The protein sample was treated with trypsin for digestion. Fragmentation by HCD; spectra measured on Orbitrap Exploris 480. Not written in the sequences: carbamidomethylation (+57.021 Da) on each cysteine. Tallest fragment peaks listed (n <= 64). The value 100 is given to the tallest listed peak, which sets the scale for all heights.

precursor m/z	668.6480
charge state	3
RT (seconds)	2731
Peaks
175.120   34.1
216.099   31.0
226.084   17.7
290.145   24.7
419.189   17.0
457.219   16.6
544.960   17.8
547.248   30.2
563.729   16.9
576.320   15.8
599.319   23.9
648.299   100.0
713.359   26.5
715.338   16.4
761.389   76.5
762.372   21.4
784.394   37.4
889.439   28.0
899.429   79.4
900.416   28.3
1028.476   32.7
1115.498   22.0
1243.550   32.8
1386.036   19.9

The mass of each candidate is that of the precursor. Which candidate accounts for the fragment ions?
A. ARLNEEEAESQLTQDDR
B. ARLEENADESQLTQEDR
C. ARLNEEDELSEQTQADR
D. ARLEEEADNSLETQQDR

Final answer: B, ARLEENADESQLTQEDR. Looking at matched b and y ions, we get 4 for A, 14 for B, 3 for C and 6 for D.

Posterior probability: 0.99
Ions assigned:
175.12	y1
290.15	y2
419.19	y3
547.25	y4
648.30	y5
761.39	y6
889.44	y7
599.32	b5
713.36	b6
784.39	b7
899.43	b8
1028.48	b9
1115.50	b10
1243.55	b11
216.10	internal SQ